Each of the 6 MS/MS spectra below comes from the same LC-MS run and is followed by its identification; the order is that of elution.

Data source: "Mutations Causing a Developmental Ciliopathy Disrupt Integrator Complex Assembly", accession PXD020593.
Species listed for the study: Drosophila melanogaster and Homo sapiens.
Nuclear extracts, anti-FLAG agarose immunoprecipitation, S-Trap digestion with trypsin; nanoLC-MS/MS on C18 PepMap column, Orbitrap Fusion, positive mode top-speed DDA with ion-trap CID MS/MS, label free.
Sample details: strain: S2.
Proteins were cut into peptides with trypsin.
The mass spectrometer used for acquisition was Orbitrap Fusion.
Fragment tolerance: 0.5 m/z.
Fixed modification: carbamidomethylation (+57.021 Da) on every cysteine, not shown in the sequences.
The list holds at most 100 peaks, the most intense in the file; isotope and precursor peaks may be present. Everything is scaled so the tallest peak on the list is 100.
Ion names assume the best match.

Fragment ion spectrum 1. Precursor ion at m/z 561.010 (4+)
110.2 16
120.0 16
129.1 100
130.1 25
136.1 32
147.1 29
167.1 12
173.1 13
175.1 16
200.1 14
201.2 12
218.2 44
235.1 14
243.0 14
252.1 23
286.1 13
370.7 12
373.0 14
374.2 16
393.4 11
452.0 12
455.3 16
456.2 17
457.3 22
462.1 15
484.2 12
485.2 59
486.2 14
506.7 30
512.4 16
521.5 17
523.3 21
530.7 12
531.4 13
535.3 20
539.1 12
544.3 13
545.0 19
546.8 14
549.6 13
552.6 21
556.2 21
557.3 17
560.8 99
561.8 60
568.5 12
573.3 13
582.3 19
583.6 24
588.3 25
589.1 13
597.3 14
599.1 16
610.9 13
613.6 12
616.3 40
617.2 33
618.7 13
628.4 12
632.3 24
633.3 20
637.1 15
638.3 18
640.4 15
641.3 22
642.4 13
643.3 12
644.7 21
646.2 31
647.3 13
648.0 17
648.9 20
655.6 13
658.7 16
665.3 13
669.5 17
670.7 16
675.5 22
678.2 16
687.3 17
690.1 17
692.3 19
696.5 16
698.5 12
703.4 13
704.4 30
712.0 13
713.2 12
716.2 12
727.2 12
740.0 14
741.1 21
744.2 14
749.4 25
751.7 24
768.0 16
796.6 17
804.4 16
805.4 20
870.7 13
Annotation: 147.1 (y1) | 218.2 (y2) | 535.3 (y9(2+)) | 648.9 (y11(2+)) | 692.3 (y12(2+)) | 749.4 (y13(2+)) | 485.2 (b4) | 616.3 (b5) | 129.1 (y1-H2O) | 646.2 (b11-H2O(2+)) | 200.1 (a2 or y2-H2O) | 120.0 (imm(F)) | 486.2 (b4 13C)
Candidate sequences:
1. AREQMQNSLNHNSNHFDAK | 0.99
Theoretical neutral mass: 2240.0141 Da; Bonds covered: 8 of 18

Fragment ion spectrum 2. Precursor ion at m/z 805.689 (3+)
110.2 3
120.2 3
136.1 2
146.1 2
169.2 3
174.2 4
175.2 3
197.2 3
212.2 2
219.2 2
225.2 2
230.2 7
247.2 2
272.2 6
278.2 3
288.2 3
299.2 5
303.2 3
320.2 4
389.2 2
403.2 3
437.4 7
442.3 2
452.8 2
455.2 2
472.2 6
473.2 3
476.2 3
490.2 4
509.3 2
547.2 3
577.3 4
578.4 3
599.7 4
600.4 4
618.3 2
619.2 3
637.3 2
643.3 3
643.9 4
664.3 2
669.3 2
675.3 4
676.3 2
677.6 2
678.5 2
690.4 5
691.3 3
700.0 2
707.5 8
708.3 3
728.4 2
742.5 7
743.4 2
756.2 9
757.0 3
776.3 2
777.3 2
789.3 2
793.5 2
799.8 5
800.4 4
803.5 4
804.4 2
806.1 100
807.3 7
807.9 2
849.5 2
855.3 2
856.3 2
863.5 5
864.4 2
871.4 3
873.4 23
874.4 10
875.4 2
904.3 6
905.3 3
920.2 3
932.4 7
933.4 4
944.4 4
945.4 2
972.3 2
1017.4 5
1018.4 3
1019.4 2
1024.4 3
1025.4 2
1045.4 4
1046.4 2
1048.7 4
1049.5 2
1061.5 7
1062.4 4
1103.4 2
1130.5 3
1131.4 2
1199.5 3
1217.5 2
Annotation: 389.2 (y3) | 476.2 (y4) | 547.2 (y5) | 618.3 (y6) | 675.3 (y7) | 776.3 (y8) | 873.4 (y9) | 437.4 (y9(2+)) | 944.4 (y10) | 1045.4 (y11) | 174.2 (b1) | 288.2 (b2) | 403.2 (b3) | 490.2 (b4) | 637.3 (b5) | 472.2 (b4-H2O) | 619.2 (b5-H2O) | 146.1 (a1) | 799.8 (prec-H2O(3+)) | 120.2 (imm(F)) | 874.4 (y9 13C) | 945.4 (y10 13C) | 1046.4 (y11 13C)
Candidate sequences:
1. (+42.01)-MNDSFGDFNATQTAPTGAASNQK | 0.99
Theoretical neutral mass: 2414.0445 Da; Bonds covered: 14 of 22

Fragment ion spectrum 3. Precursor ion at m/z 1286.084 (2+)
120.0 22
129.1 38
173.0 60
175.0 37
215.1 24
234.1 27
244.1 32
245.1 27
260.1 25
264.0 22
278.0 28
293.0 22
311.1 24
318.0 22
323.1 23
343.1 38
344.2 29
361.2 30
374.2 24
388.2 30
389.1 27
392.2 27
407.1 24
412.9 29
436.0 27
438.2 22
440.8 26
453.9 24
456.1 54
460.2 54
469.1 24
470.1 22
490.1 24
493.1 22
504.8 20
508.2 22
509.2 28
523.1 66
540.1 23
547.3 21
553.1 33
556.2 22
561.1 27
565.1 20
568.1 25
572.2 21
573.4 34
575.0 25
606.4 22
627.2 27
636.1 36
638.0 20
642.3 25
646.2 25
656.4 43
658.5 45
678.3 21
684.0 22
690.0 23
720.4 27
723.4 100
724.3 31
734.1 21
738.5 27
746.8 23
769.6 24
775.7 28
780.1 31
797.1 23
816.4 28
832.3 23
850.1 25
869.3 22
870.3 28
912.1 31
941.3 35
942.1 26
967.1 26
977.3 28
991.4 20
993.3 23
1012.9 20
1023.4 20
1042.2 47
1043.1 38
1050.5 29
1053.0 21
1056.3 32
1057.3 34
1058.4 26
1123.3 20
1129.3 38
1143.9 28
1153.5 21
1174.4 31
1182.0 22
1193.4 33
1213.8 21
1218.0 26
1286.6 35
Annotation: 278.0 (y2) | 436.0 (y4) | 523.1 (y5) | 636.1 (y6) | 723.4 (y7) | 870.3 (y8) | 941.3 (y9) | 1042.2 (y10) | 1129.3 (y11) | 173.0 (b2) | 456.1 (b5-H2O) | 977.3 (b10-NH3) | 120.0 (imm(F)) | 724.3 (y7 13C) | 1043.1 (y10 13C)
Candidate sequences:
1. TALSTFSNDGTDTMSTAFSISSAMK | 0.99
Theoretical neutral mass: 2570.1516 Da; Bonds covered: 10 of 24

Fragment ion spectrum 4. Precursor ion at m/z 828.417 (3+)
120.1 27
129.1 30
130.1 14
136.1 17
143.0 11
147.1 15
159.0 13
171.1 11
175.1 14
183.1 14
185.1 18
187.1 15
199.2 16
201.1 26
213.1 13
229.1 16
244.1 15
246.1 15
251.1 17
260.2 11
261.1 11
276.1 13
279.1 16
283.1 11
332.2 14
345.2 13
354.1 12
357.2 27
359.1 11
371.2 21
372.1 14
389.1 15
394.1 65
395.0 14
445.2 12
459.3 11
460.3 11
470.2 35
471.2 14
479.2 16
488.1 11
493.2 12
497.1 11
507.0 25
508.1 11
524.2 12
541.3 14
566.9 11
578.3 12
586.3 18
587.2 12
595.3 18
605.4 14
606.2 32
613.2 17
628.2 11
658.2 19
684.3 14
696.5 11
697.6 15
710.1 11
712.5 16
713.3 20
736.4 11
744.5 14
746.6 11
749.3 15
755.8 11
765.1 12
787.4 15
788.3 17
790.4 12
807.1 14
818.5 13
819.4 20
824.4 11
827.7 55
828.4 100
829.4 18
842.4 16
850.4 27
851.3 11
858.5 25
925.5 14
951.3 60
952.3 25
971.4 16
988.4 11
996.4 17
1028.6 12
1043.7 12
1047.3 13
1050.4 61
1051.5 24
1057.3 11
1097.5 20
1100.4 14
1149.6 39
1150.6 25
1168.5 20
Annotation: 147.1 (y1) | 332.2 (y3) | 445.2 (y4) | 658.2 (y7) | 787.4 (y8) | 858.5 (y9) | 1100.4 (y11) | 971.4 (y20(2+)) | 159.0 (b2) | 613.2 (b8) | 712.5 (b9) | 925.5 (b12) | 749.3 (b17(2+)) | 129.1 (y1-H2O) | 244.1 (y2-NH3) | 283.1 (b4-H2O) | 354.1 (b5-H2O) | 524.2 (b7-H2O) | 595.3 (b8-H2O)
Candidate sequences:
1. GTAAAVAAVAAAEEEANQAEAAALANK | 0.99
Theoretical neutral mass: 2482.2300 Da; Bonds covered: 13 of 26

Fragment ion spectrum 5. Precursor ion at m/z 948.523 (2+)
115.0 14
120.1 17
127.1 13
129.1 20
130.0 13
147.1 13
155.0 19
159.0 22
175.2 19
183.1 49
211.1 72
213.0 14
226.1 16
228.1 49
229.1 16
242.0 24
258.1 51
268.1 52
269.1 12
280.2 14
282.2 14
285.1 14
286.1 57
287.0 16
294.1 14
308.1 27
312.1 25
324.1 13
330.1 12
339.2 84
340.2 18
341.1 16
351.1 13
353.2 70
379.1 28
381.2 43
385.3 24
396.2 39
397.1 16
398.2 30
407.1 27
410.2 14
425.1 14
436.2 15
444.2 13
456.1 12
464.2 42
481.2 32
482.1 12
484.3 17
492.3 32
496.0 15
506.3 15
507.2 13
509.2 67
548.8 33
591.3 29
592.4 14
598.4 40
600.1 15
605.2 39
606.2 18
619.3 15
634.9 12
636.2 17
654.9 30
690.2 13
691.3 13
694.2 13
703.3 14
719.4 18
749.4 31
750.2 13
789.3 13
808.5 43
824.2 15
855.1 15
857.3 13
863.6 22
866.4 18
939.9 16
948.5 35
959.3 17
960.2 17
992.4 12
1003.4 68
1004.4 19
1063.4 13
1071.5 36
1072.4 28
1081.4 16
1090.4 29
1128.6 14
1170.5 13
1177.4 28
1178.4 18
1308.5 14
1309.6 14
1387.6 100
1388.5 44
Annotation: 175.2 (y1) | 506.3 (y4) | 605.2 (y5) | 1003.4 (y8) | 1090.4 (y9) | 1177.4 (y10) | 1387.6 (y12) | 694.2 (y12(2+)) | 863.6 (y15(2+)) | 268.1 (b3) | 381.2 (b4) | 509.2 (b5) | 719.4 (b7) | 703.3 (y6-NH3) | 492.3 (b5-NH3) | 789.3 (b8-NH3) | 481.2 (a5) | 120.1 (imm(F)) | 159.0 (imm(W)) | 606.2 (y5 13C) | 1004.4 (y8 13C) | 1178.4 (y10 13C) | 1388.5 (y12 13C)
Candidate sequences:
1. LGPLQPLSSPWDVAIFR | 0.99
Theoretical neutral mass: 1895.0305 Da; Bonds covered: 10 of 16

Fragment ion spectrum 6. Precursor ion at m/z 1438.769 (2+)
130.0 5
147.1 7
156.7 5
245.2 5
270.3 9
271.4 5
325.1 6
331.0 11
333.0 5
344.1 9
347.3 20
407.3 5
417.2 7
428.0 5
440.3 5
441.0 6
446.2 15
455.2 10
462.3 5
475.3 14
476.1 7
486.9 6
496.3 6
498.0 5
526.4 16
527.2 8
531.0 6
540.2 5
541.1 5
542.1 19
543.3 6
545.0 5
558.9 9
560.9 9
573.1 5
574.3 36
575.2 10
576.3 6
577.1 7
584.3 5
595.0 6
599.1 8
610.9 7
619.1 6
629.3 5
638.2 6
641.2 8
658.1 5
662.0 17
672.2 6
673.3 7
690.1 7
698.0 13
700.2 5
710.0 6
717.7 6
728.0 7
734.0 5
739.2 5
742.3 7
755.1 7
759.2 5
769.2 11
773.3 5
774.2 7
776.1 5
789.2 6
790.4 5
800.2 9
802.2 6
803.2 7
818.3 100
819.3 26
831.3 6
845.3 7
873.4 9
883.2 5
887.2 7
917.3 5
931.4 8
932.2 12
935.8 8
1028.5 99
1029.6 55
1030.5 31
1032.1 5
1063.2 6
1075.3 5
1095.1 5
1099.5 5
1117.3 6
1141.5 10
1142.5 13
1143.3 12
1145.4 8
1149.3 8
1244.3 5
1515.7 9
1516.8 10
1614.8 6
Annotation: 147.1 (y1) | 347.3 (y3) | 475.3 (y4) | 574.3 (y5) | 818.3 (y7) | 931.4 (y8) | 1028.5 (y9) | 1141.5 (y10) | 1515.7 (y13) | 1614.8 (y14) | 690.1 (b6) | 803.2 (b7) | 130.0 (y1-NH3) | 455.2 (b4-H2O) | 672.2 (b6-H2O) | 662.0 (a6) | 575.2 (y5 13C) | 819.3 (y7 13C) | 1029.6 (y9 13C) | 1516.8 (y13 13C)
Candidate sequences:
1. IMLDCGLTEQTVLNFLPLPFVQSLK | 0.99
Theoretical neutral mass: 2875.5228 Da; Bonds covered: 12 of 24